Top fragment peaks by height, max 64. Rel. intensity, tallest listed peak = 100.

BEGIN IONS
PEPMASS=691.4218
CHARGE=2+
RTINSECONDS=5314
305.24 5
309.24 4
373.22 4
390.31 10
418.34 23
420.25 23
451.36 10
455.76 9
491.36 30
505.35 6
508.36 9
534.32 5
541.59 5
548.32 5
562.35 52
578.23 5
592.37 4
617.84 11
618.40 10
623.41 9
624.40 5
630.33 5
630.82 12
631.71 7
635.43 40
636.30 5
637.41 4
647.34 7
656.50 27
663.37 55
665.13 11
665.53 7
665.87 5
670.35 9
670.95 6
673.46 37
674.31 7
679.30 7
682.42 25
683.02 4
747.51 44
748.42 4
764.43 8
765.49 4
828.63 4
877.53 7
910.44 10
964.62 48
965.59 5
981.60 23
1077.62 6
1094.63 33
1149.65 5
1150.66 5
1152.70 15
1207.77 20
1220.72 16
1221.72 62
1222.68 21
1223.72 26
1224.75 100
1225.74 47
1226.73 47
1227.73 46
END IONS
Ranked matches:
- [TMTpro]-LSIEYALIR [about even, 50%]
- [TMTpro]-ISIEYALIR [about even, 50%]
I/L variants: identical fragment masses.
Ion assignments, assuming the first: 390.31 a1+ | 418.34 b1+ | 505.35 b2+ | 618.40 b3+ or y5-NH3+ | 635.43 y5+ | 636.30 y5+ isotope | 682.42 parent-H2O++ | 747.51 b4+ | 748.42 b4+ isotope | 764.43 y6+ | 765.49 y6+ isotope | 877.53 y7+ | 910.44 b5+ | 964.62 y8+ | 965.59 y8+ isotope | 981.60 b6+ | 1077.62 b7-NH3+ | 1094.63 b7+ | 1207.77 b8+

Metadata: Sampled organism(s): Streptomyces formicae. Experimental condition: material: whole-cell biomass; medium: SFM agar; time: 5 days growth. Proteins were subjected to digestion with trypsin. The peptide ions were fragmented by CID; the mass spectrometer was Orbitrap Eclipse. Low-resolution MS/MS; allow 0.5 m/z on fragment masses.